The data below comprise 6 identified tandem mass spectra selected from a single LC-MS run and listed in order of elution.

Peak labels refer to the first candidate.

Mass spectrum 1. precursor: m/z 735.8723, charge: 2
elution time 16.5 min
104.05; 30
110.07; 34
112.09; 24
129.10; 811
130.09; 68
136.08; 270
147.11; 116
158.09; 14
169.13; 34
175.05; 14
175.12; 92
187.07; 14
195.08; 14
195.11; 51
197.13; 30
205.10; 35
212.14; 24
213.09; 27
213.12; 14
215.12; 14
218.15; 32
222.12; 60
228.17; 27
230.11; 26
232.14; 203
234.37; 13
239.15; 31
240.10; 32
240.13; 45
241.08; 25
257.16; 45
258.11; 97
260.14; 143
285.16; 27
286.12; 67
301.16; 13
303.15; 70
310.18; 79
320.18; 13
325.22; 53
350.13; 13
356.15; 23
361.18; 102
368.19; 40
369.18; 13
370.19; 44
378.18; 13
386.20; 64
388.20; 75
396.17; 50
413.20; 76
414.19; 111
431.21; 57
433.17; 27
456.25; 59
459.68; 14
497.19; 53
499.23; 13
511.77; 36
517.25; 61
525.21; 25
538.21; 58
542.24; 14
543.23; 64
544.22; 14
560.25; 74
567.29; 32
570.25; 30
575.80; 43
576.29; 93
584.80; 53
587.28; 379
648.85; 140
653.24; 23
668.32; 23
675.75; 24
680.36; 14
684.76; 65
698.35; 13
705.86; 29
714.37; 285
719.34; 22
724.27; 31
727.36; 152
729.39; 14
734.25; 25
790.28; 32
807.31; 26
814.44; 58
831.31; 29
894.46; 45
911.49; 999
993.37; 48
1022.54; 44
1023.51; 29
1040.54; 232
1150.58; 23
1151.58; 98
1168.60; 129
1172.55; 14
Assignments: 175.12 is y1 +R | 232.14 is y2 +G | 361.18 is y3 +E | 587.28 is y5 +PE | 814.44 is y7 +VK | 911.49 is y8 +P | 456.25 is y8++ | 1040.54 is y9 +E | 1168.60 is y10 +Q | 584.80 is y10++ | 648.85 is y11++ +K | 175.05 is b1 +[+43.0058]-M | 303.15 is b2 +K | 431.21 is b3 +Q | 560.25 is b4 +E | 158.09 is y1-NH3 | 570.25 is y5-NH3 | 698.35 is y6-NH3 | 894.46 is y8-NH3 | 1023.51 is y9-NH3 | 511.77 is y9-H2O++ | 1150.58 is y10-H2O | 1151.58 is y10-NH3 | 575.80 is y10-H2O++ | 576.29 is y10-NH3++ | 286.12 is b2-NH3 | 413.20 is b3-H2O | 542.24 is b4-H2O | 543.23 is b4-NH3 | 727.36 is parent-NH3++ | 169.13 is int PV-CO | 187.07 is int EG | 197.13 is int PV | 228.17 is int VK | 230.11 is int QE-CO | 240.10 is int QE-H2O | 257.16 is int KQ | 258.11 is int QE | 325.22 is int PVK | 356.15 is int PEE | 368.19 is int KQE-H2O | 386.20 is int KQE | 680.36 is int PVKPEE | 104.05 is Imm-M | 112.09 is Imm-R-NH3
Candidate: [+43.0058]-MKQEPVKPEEGR
Probability correct: 99%
Could also be: nothing close
Molecular formula: C61H103N19O21S
Theoretical neutral mass: 1469.7297 Da
Cleavages seen: 9 of 11
Protein: Transforming protein RhoA (RHOA, P61586)
Species: Homo sapiens

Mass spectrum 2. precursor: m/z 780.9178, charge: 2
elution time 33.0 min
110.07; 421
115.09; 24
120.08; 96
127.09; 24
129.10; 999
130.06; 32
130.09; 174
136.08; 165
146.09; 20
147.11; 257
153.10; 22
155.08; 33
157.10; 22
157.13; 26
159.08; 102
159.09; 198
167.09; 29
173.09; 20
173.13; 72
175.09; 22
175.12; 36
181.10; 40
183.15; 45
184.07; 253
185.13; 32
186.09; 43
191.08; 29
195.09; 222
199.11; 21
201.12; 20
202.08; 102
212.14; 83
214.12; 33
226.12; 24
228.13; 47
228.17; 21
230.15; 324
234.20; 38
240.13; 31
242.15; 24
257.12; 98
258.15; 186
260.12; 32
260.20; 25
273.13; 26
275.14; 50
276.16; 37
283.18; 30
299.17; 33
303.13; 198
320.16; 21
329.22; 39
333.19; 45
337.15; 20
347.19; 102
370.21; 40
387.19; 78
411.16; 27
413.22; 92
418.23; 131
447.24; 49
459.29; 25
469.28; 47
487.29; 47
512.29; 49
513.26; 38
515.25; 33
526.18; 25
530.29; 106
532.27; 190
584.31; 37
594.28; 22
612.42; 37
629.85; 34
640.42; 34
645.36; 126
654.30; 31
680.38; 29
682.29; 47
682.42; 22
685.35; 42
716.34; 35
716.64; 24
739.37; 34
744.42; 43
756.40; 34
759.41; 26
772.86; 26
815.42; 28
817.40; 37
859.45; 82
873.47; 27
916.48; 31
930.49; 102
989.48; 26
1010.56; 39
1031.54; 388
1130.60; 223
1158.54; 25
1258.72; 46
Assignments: 147.11 is y1 +K | 276.16 is y2 +E | 347.19 is y3 +A | 418.23 is y4 +A | 532.27 is y5 +N | 645.36 is y6 +I | 744.42 is y7 +V | 859.45 is y8 +D | 930.49 is y9 +A | 1031.54 is y10 +T | 1130.60 is y11 +V | 1258.72 is y12 +K | 629.85 is y12++ | 680.38 is y13++ +T | 202.08 is b2 +[+43.0058]-SA | 303.13 is b3 +T | 530.29 is b5 +KV | 817.40 is b8 +TAD | 916.48 is b9 +V | 129.10 is y1-H2O | 130.09 is y1-NH3 | 258.15 is y2-H2O | 515.25 is y5-NH3 | 184.07 is b2-H2O | 413.22 is b4-H2O | 512.29 is b5-H2O | 513.26 is b5-NH3 | 685.35 is b7-NH3 | 275.14 is a3 | 155.08 is int AT-H2O | 173.09 is int AT | 173.13 is int VT-CO | 186.09 is int NA | 201.12 is int VT | 212.14 is int TK-H2O | 228.13 is int IN | 228.17 is int KV | 230.15 is int TK | 257.12 is int NAA | 299.17 is int INA | 329.22 is int TKV | 370.21 is int INAA | 387.19 is int VTAD
Candidate: [+43.0058]-SATKVTADVINAAEK
Probability correct: 99%
Could also be: nothing close
Molecular formula: C65H113N19O25
Theoretical neutral mass: 1559.8155 Da
Cleavages seen: 13 of 14
Protein: D-3-phosphoglycerate dehydrogenase (PHGDH, O43175)
Species: Homo sapiens

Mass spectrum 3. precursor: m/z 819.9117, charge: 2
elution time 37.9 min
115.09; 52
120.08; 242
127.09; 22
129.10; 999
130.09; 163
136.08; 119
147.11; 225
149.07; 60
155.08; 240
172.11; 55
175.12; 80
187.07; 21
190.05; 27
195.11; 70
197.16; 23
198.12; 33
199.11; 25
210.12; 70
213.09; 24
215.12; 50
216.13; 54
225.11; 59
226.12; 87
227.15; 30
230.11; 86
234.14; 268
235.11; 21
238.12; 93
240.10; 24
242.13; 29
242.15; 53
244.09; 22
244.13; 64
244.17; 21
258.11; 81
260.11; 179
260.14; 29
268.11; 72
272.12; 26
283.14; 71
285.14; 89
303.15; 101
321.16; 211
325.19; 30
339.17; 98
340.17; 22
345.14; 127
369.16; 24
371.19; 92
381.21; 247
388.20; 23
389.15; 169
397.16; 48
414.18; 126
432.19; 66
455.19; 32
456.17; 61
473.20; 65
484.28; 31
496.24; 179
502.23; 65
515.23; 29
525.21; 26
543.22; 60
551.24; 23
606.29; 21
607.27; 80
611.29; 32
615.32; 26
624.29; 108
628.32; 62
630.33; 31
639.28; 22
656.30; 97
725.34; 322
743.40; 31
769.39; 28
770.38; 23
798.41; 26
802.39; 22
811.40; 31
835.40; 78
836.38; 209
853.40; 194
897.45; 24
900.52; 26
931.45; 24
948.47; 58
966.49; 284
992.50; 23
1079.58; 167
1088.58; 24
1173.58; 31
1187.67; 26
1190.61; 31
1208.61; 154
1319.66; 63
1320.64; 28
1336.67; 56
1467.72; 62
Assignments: 147.11 is y1 +K | 234.14 is y2 +S | 381.21 is y3 +F | 496.24 is y4 +D | 624.29 is y5 +Q | 725.34 is y6 +T | 853.40 is y7 +Q | 966.49 is y8 +L | 1079.58 is y9 +L | 1208.61 is y10 +E | 1336.67 is y11 +Q | 1467.72 is y12 +M | 172.11 is b1 +[+43.0058]-K | 303.15 is b2 +M | 129.10 is y1-H2O | 130.09 is y1-NH3 | 216.13 is y2-H2O | 606.29 is y5-H2O | 607.27 is y5-NH3 | 835.40 is y7-H2O | 836.38 is y7-NH3 | 948.47 is y8-H2O | 1190.61 is y10-H2O | 1319.66 is y11-NH3 | 285.14 is b2-H2O | 414.18 is b3-NH3 | 543.22 is b4-NH3 | 656.30 is b5-NH3 | 769.39 is b6-NH3 | 897.45 is b7-NH3 | 811.40 is parent-NH3++ | 230.11 is int QT | 235.11 is int FS | 240.10 is int QE-H2O | 242.15 is int LQ | 244.09 is int QD | 258.11 is int QE | 260.11 is int MQ | 345.14 is int TQD | 371.19 is int QEL | 389.15 is int MQE | 473.20 is int QTQD | 484.28 is int QELL | 502.23 is int MQEL | 120.08 is Imm-F
Candidate: [+43.0058]-KMQELLQTQDFSK
Probability correct: 99%
Could also be: nothing close
Molecular formula: C70H115N19O24S
Theoretical neutral mass: 1637.8083 Da
Cleavages seen: 12 of 12
Protein: EH domain-containing protein 1 (EHD1, Q9H4M9)
Species: Homo sapiens

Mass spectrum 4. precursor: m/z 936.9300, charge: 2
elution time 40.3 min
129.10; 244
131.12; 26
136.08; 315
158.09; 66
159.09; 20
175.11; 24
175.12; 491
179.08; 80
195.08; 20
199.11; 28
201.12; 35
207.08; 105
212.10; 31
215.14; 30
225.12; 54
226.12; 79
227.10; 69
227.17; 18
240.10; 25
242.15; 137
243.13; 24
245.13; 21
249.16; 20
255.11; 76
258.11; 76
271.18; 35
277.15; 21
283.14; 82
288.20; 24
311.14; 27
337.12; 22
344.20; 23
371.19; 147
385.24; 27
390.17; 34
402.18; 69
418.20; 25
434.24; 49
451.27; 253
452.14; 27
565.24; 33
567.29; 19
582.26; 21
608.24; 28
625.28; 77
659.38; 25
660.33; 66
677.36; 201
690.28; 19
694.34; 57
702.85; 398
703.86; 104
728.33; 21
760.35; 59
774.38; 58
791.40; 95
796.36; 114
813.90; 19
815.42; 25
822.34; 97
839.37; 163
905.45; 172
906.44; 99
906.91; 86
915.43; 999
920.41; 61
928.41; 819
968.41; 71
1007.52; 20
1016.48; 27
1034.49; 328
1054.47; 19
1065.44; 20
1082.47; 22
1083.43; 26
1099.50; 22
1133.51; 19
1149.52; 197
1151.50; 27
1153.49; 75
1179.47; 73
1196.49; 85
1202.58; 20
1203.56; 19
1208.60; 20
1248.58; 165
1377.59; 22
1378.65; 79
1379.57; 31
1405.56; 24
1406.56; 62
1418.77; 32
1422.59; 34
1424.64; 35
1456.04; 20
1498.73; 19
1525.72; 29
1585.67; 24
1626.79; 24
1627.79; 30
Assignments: 175.12 is y1 +R | 288.20 is y2 +L | 451.27 is y3 +Y | 677.36 is y5 +PE | 791.40 is y6 +N | 905.45 is y7 +N | 1034.49 is y8 +E | 1149.52 is y9 +D | 1248.58 is y10 +V | 702.85 is y11++ +R | 760.35 is y12++ +D | 207.08 is b1 +[+43.0058]-Y | 625.28 is b4 +FDR | 839.37 is b6 +VD | 968.41 is b7 +E | 1082.47 is b8 +N | 1196.49 is b9 +N | 1422.59 is b11 +PE | 1585.67 is b12 +Y | 158.09 is y1-NH3 | 271.18 is y2-NH3 | 434.24 is y3-NH3 | 660.33 is y5-NH3 | 774.38 is y6-NH3 | 1016.48 is y8-H2O | 694.34 is y11-NH3++ | 608.24 is b4-NH3 | 822.34 is b6-NH3 | 1065.44 is b8-NH3 | 1179.47 is b9-NH3 | 1405.56 is b11-NH3 | 179.08 is a1 | 1054.47 is a8 | 928.41 is parent-NH3++ | 199.11 is int PE-CO | 212.10 is int NP | 227.10 is int PE | 249.16 is int YL-CO | 277.15 is int YL | 390.17 is int PEY | 136.08 is Imm-Y
Candidate: [+43.0058]-YFDRVDENNPEYLR
Probability correct: 99%
Could also be: nothing close
Molecular formula: C82H117N23O28
Theoretical neutral mass: 1871.8438 Da
Cleavages seen: 12 of 13
Protein: Alpha-adducin (ADD1, P35611)
Species: Homo sapiens

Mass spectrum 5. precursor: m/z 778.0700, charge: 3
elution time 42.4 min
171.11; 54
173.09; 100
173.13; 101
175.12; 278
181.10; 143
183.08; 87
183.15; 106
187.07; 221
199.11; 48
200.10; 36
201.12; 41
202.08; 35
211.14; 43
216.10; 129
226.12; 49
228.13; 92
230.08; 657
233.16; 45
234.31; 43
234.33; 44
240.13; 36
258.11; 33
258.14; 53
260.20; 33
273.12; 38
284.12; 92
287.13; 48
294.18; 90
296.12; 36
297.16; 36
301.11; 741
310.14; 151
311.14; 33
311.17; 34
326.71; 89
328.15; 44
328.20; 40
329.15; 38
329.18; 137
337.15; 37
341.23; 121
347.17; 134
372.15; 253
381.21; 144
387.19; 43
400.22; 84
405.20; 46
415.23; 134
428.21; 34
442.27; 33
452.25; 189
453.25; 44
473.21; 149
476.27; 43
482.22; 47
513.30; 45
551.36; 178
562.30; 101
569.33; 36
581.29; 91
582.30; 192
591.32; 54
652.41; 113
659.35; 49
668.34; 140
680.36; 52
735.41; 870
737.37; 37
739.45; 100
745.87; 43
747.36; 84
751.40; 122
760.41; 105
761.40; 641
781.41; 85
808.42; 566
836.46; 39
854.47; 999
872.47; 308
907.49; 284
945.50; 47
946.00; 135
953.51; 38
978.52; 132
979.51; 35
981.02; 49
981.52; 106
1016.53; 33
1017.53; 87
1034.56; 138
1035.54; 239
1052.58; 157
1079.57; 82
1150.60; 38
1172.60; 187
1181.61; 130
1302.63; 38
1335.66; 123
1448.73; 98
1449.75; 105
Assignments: 405.20 is y3 +EEK | 872.47 is y7 | 1035.54 is y8 +Y | 1172.60 is y9 +H | 1335.66 is y10 +Y | 668.34 is y10++ | 1448.73 is y11 +L | 781.41 is y12++ +I | 945.50 is y15++ +SQL | 981.02 is y16++ +A | 1016.53 is y17++ +A | 230.08 is b2 +[+43.0058]-GE | 301.11 is b3 +A | 372.15 is b4 +A | 258.14 is y2-H2O | 387.19 is y3-H2O | 854.47 is y7-H2O | 1017.53 is y8-H2O | 979.51 is b10-H2O | 202.08 is a2 | 273.12 is a3 | 287.13 is int ASQ | 311.17 is int SQL-H2O | 329.18 is int SQL | 400.22 is int ASQL | 442.27 is int SQLI | 981.52 is y16++ 13C
Candidate: [+43.0058]-GEAAASQLILYHYPELKEEK
Probability correct: 90%
Could also be: nothing close
Molecular formula: C105H162N26O34
Theoretical neutral mass: 2331.1747 Da
Cleavages seen: 11 of 19
Protein: ATP synthase mitochondrial F1 complex assembly factor 1 (ATPAF1, Q5TC12)
Species: Homo sapiens

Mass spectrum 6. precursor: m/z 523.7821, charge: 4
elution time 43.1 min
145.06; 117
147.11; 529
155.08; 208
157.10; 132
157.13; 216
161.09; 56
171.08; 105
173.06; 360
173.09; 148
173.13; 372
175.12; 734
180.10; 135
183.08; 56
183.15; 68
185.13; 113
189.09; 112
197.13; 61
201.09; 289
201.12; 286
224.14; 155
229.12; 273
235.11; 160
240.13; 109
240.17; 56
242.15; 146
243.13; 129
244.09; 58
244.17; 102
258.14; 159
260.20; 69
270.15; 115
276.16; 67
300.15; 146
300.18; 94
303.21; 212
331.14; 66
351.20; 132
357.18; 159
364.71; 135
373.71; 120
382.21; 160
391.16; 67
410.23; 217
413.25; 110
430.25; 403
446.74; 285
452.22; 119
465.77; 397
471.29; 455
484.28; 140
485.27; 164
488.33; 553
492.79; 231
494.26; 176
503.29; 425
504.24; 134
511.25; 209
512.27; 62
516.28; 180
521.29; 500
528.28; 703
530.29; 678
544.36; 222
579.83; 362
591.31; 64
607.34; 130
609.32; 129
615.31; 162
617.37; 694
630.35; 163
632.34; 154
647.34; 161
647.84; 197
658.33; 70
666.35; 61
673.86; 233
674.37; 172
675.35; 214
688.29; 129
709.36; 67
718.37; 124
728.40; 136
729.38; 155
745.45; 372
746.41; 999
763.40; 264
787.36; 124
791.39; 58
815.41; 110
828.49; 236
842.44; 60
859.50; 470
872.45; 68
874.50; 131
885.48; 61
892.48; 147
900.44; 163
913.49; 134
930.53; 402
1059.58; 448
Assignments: 175.12 is y1 +R | 303.21 is y2 +K | 488.33 is y4 +GK | 617.37 is y5 +E | 746.41 is y6 +E | 373.71 is y6++ | 859.50 is y7 +L | 430.25 is y7++ | 930.53 is y8 +A | 465.77 is y8++ | 1059.58 is y9 +E | 530.29 is y9++ | 579.83 is y10++ +V | 630.35 is y11++ +T | 413.25 is b3 +[+43.0058]-KLQ | 528.28 is b4 +D | 675.35 is b5 +F | 300.18 is y5-H2O++ | 728.40 is y6-H2O | 364.71 is y6-H2O++ | 521.29 is y9-H2O++ | 511.25 is b4-NH3 | 658.33 is b5-NH3 | 815.41 is b7-H2O | 157.13 is int AL-CO | 161.09 is int ST-CO | 171.08 is int ST-H2O | 173.09 is int EA-CO | 173.13 is int TV-CO | 183.08 is int EA-H2O | 185.13 is int AL | 189.09 is int ST | 201.09 is int EA | 201.12 is int TV | 229.12 is int VE | 242.15 is int LQ | 243.13 is int LE | 244.09 is int QD | 300.15 is int VEA | 357.18 is int LQD | 391.16 is int QDF | 504.24 is int LQDF
Candidate: [+43.0058]-KLQDFASTVEALEEGKKR
Probability correct: 99%
Could also be: nothing close
Molecular formula: C90H150N26O31
Theoretical neutral mass: 2091.0960 Da
Cleavages seen: 13 of 17
Protein: Myosin-11 (MYH11, P35749)
Species: Homo sapiens

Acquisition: Taxon: Homo sapiens. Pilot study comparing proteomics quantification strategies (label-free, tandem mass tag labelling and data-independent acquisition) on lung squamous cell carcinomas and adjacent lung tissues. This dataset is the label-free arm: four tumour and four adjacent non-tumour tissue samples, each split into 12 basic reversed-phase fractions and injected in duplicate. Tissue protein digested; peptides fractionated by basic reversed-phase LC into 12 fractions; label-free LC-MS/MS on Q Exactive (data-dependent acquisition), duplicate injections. The sample: material: lung tissue; clinical group: lung squamous cell carcinoma tumor; method: label-free LC-MS/MS, Q Exactive, basic reversed-phase fractionation; fraction: bRPLC fraction 08. Digestion protease: trypsin. Fragmentation mode: HCD.